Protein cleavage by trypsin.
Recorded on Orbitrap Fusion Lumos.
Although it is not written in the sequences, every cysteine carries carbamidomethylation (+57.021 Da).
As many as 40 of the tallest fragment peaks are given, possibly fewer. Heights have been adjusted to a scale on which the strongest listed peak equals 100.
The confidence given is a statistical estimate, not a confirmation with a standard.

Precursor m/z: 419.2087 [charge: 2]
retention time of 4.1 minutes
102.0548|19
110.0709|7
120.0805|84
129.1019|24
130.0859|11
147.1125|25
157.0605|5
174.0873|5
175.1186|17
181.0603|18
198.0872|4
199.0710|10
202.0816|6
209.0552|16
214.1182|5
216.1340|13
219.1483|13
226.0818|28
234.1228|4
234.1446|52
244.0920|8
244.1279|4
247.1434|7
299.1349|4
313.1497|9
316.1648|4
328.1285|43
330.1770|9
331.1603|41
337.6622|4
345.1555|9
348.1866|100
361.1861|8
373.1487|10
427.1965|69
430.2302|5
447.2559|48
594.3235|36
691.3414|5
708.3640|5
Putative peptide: ENFVNSK
Conf.: 99%
Also possible: -
Chemical formula: C36H56N10O13
Monoisotopic mass: 836.4028 Da
Matched intensity: 71%
Cleavages seen: 6 of 6
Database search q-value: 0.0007
Precursor neutral mass: 836.403 Da
Order not shown by the fragments: none
Marked peaks:
102.0548	a1
120.0805	imm F
129.1019	y1-H2O
130.0859	y1-NH3
147.1125	y1
174.0873	NS-CO internal
202.0816	NS internal
214.1182	VN internal
216.1340	y2-H2O
219.1483	FV-CO internal
226.0818	b2-H2O
234.1446	y2
244.0920	b2
247.1434	FV internal
330.1770	y3-H2O
331.1603	y3-NH3
348.1866	y3
361.1861	NFV internal
373.1487	b3-H2O
430.2302	y4-NH3
447.2559	y4
594.3235	y5
691.3414	y6-NH3
708.3640	y6